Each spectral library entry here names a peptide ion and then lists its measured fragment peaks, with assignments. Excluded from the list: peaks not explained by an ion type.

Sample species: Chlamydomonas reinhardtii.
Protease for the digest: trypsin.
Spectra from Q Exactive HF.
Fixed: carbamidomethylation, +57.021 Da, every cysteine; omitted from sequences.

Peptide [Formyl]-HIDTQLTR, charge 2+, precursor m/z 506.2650
110.072 7 <Imm-H>
166.061 16 <b1+>
175.119 6 <y1+>
251.150 4 <a2+>
279.143 2 <b2+>
372.224 2 <y3-NH3+>
389.250 2 <y3+>
394.170 3 <b3+>
517.307 4 <y4+>
618.358 42 <y5+>
715.366 9 <y6-H2O+>
733.383 100 <y6+>
846.467 48 <y7+>
Est. probability: 90%